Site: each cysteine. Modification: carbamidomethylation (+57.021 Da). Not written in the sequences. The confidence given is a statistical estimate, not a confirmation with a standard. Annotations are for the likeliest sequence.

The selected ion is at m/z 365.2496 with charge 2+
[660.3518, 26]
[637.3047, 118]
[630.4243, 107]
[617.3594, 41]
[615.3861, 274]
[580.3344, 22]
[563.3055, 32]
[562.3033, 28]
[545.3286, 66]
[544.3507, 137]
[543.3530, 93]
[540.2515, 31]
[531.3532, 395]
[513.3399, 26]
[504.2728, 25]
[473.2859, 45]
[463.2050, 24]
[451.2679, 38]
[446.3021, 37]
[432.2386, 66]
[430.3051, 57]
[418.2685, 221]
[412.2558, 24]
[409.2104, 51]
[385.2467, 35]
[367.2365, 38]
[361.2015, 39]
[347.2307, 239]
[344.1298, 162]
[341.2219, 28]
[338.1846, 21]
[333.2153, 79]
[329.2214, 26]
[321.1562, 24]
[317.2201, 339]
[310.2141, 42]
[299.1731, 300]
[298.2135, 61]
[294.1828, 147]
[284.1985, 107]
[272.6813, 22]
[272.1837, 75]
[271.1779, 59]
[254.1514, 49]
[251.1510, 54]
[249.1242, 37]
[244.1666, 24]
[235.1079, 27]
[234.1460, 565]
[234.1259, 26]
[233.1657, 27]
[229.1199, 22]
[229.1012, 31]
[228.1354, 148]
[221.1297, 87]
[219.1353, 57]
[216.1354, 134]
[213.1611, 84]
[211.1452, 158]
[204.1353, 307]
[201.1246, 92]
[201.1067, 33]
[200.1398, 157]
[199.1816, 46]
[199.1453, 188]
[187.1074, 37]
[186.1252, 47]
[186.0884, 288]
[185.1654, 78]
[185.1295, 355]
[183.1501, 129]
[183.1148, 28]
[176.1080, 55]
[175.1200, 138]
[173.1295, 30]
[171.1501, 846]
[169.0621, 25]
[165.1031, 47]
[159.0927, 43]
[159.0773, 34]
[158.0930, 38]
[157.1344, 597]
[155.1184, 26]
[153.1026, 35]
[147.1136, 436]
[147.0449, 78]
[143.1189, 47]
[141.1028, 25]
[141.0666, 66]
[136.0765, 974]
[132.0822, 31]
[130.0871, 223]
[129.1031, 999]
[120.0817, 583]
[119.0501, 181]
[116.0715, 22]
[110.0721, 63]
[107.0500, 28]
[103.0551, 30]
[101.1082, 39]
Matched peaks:
immonium K	101.1082
y1-H2O	129.1031
y1-NH3	130.0871
y1	147.1136
a2	171.1501
b2	199.1453
y4-NH3²⁺	201.1246
y2-H2O	216.1354
y2	234.1460
int. VLA	284.1985
int. LAL	298.2135
y3-H2O	329.2214
y3	347.2307
int. LALS	385.2467
y4	418.2685
y5-H2O	513.3399
y5	531.3532
y6	630.4243
Candidates:
  VVLALSK - very strong, 99%
Formula: C34H64N8O9
Matched intensity: 37%
Organism: Candida albicans
Residues the ladder does not order: none

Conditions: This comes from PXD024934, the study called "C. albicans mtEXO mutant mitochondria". Organism(s): Candida albicans. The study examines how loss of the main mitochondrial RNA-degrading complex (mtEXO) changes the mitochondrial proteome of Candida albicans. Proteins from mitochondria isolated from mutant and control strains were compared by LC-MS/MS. Sample details: material: isolated mitochondria; extract: FASP trypsin digest. The peptides result from digestion with trypsin. Instrument: LTQ Orbitrap Elite (fragmentation by HCD).